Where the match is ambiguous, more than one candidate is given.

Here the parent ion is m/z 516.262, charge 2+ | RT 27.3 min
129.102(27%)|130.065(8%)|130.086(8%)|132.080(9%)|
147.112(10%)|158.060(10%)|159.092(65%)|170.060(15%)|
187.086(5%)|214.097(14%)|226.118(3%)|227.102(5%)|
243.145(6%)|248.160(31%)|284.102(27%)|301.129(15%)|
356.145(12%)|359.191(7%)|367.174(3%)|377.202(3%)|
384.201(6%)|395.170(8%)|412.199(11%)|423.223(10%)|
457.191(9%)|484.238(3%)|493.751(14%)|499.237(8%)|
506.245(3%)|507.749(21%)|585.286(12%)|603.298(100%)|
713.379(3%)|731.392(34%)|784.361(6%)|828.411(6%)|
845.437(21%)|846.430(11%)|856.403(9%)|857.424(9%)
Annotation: 147.112 [y1] | 248.160 [y2] | 377.202 [y3] | 506.245 [y4] | 603.298 [y5] | 731.392 [y6] | 845.437 [y7] | 423.223 [y7²⁺] | 301.129 [b2] | 784.361 [b6] | 129.102 [y1-H2O] | 130.086 [y1-NH3] | 359.191 [y3-H2O] | 585.286 [y5-H2O] | 713.379 [y6-H2O] | 828.411 [y7-NH3] | 284.102 [b2-NH3] | 412.199 [b3-NH3] | 507.749 [parent-NH3²⁺] | 227.102 [internal PE] | 243.145 [internal NK] | 356.145 [internal PEE] | 457.191 [internal PEET] | 484.238 [internal KPEE] | 159.092 [immonium W]
What it could be: {"WNKPEETK": "very high"}
Mods: none; Formula: C46H70N12O15; Organism: Homo sapiens; Precursor neutral mass: 1030.509 Da

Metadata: Sample organism: Homo sapiens. Fragmented by HCD.